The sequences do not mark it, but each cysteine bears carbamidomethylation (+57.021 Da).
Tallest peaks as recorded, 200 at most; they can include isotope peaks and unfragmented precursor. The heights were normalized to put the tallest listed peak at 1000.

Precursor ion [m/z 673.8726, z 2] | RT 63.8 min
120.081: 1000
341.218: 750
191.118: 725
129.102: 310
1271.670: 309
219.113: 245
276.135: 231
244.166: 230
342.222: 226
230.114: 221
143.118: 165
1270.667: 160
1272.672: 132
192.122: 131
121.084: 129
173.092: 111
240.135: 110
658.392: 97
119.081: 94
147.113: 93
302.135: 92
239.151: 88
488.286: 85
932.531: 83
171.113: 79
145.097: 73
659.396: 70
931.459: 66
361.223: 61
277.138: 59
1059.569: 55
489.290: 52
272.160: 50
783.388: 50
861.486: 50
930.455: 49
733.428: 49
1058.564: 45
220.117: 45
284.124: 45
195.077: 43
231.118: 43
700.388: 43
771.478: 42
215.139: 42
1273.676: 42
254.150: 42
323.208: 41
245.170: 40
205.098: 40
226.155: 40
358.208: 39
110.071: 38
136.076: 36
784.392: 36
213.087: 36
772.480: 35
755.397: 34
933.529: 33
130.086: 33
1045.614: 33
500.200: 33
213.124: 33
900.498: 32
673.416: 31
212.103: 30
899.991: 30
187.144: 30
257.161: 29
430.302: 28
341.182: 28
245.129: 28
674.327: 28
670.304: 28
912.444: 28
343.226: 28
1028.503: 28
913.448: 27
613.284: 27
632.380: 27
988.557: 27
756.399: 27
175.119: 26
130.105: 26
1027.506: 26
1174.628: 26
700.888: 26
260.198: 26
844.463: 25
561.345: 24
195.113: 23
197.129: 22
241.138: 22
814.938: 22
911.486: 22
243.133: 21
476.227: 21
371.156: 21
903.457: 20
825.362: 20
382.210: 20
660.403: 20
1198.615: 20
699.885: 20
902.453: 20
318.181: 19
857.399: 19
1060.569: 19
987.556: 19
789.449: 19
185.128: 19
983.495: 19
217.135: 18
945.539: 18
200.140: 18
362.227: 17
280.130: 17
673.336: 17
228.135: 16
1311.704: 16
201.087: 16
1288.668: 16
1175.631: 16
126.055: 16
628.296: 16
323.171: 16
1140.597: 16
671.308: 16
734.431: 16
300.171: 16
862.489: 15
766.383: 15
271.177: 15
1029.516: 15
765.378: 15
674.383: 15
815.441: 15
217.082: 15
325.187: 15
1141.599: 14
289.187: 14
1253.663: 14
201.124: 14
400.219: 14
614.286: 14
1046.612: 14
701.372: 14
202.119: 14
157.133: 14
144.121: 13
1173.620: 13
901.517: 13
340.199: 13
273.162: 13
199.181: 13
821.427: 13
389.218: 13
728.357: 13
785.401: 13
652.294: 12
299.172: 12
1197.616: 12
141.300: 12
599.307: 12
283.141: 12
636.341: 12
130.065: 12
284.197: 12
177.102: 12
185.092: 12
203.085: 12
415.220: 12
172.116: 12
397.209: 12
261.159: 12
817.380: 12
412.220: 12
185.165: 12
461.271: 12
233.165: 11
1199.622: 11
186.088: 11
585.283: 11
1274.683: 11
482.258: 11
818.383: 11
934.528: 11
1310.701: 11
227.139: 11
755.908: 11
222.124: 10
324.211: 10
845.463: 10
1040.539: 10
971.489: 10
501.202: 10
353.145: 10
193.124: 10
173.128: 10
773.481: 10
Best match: TAELAQTAMGILK
Posterior probability: 90%
Modified residues: none | Chemical formula: C58H103N15O19S | Monoisotopic mass: 1345.7275 Da | Error: +2.3 ppm | Matched intensity: 13% | Bonds covered: 10 of 12 | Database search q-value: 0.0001 | Protein's organism: Dehalobacter restrictus | Neutral mass: 1345.731 Da
Fragment matches: y1-H2O 129.102; b2 173.092; y1 147.113; b3 302.135; y9 932.531; a2 145.097; y8 861.486; y7 733.428; b3-H2O 284.124; y7-H2O^2 358.208; y9 13C 933.529; y1-NH3 130.086; y10 1045.614; y4 430.302; y6 632.380; y1-H2O 13C 130.105; y2 260.198; y8-NH3 844.463; y5 561.345; y7 13C 734.431; y8 13C 862.489; y10 13C 1046.612; b4 415.220; b4-H2O 397.209; y9 13C2 934.528; y8-NH3 13C 845.463
Further peaks fit a co-eluting peptide: AFGITQKPDASELGLFPPK [z=3] - b2 219.113; y2 244.166; b3 276.135; y3 341.218; b4 389.218; y4 488.286; y6 658.392; y7 771.478; y9 987.556; y11 1173.620; y12 1270.667

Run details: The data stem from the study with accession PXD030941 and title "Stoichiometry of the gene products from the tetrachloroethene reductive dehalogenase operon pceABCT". The origin of the sample is Dehalobacter restrictus. The peptides result from digestion with trypsin. Spectra from Orbitrap Exploris 480, fragmentation method HCD.